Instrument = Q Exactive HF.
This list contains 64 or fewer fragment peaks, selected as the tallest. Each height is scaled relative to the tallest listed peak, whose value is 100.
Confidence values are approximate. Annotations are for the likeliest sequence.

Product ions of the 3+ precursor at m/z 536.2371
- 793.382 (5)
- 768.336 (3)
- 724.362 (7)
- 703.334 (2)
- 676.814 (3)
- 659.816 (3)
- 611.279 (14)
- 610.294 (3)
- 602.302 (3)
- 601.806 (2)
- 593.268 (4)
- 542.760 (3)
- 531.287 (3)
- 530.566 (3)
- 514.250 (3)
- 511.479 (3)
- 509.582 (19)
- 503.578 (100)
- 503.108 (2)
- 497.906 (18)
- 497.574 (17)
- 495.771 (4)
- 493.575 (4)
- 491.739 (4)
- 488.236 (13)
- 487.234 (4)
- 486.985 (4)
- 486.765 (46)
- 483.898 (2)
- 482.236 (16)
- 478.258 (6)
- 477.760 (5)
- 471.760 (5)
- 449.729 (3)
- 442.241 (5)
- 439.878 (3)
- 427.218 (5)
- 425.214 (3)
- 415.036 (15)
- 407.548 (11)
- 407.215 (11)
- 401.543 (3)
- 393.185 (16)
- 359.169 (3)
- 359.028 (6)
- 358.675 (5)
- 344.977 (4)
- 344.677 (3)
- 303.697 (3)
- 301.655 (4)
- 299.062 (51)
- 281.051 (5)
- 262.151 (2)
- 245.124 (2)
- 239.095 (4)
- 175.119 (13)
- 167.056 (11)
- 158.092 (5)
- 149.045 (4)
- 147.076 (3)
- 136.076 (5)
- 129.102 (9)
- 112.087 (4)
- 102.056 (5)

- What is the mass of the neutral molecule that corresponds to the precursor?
  Neutral mass = 3 × (m/z − 1.00728) = 1605.689 Da.

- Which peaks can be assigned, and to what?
  - precursor-H3PO4(3+), 503.578
- y4, 482.236
- b7-H3PO4(2+), 393.185
- y5, 611.279
- y1, 175.119
- y6, 724.362
- b6(2+), 358.675
- y7-H3PO4, 793.382
- imm(E), 102.056
- y1-NH3, 158.092
- imm(Y), 136.076
- imm(R-NH3), 112.087
- b5(2+), 301.655
- y5-H2O, 593.268
- y10(3+), 439.878
- int. SDR, 359.169
- b9-H3PO4(2+), 514.250
- b10-H3PO4(2+), 542.760
- a2, 147.076
- b8-H3PO4(2+), 449.729
- precursor-NH3(3+), 530.566
- y3, 425.214
- b5, 602.302
- y2, 262.151
- y2-NH3, 245.124

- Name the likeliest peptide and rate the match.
  SSDRRNS(+79.97)LEGYSR - 95%